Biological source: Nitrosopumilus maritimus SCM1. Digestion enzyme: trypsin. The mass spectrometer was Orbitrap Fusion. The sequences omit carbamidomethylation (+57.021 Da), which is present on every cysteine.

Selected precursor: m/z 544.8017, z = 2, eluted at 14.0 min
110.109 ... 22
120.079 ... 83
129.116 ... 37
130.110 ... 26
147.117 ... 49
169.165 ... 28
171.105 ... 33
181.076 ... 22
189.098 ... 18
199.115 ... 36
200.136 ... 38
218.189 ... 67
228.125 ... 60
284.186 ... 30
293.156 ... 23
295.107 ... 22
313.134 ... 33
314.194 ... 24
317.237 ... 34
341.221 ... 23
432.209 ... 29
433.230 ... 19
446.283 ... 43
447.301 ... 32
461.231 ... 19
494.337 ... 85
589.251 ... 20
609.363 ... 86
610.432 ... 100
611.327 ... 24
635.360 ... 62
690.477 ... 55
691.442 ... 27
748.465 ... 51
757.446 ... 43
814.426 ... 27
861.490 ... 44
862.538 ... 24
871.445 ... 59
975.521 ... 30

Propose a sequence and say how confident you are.
INLINSESAK (prob. 0.99)

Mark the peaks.
y(1) = 147.117; a(2) = 200.136; b(3) = 341.221; y(8) = 861.490; b(8) = 871.445; y(9) = 975.521

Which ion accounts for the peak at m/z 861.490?
m/z 861.490 is assigned as y(8), that is, the last 8 residues (LINSESAK), charge 1+.

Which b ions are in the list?
b3 and b8.

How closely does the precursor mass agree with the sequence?
The theoretical value, m/z 544.8009, yields a relative error of +1.4 ppm.